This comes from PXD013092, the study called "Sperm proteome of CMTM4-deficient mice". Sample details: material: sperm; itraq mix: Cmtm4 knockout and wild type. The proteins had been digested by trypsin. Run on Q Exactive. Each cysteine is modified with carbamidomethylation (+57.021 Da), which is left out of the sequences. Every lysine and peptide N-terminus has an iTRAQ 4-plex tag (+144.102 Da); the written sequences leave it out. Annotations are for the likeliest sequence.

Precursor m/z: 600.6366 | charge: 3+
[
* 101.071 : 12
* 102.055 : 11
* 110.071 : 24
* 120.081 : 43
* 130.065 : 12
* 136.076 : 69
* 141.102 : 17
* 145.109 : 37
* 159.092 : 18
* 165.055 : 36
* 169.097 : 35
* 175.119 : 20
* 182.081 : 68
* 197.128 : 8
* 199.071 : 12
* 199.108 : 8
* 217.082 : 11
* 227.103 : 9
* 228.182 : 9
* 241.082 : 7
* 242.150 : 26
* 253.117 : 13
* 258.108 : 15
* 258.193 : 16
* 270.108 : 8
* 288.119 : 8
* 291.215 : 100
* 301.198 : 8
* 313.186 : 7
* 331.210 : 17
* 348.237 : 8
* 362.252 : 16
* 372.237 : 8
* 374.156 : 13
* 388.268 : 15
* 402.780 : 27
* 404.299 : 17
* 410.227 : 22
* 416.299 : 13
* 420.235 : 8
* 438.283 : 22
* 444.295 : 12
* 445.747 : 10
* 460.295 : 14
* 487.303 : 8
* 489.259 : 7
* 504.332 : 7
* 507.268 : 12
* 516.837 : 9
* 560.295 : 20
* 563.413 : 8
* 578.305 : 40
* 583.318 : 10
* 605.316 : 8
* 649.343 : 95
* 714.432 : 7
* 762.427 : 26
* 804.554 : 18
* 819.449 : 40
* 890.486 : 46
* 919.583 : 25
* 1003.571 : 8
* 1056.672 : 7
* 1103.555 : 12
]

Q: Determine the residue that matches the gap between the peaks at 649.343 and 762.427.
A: Gap: 113.084 | Match: leucine or isoleucine (L/I) | Residue mass: 113.084

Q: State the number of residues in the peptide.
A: The peptide is 16 residues long.

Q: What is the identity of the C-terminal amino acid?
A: Y = tyrosine.

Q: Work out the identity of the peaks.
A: imm Q = 101.071; imm E = 102.055; imm F = 120.081; imm Y = 136.076; intact tag = 145.109; y1 = 182.081; internal AIG = 242.150; y2 = 253.117; internal EAS-H2O = 270.108; internal EAS = 288.119; internal ALQ = 313.186; b2 = 420.235; b3-H2O = 489.259; b3 = 507.268; b4-H2O = 560.295; b4 = 578.305; b5 = 649.343; b6 = 762.427; b7 = 819.449; b8 = 890.486; b9 = 1003.571

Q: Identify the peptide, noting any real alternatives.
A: FQSAAIGALQEASEAY (prob. 0.99)

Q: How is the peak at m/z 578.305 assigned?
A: The peak at m/z 578.305 is assigned to b4, which represents the first 4 residues (FQSA), charge 1+.

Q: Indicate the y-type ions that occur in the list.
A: y1 and y2.

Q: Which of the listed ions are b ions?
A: b2, b3, b4, b5, b6, b7, b8 and b9.

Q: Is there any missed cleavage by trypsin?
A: Zero missed sites.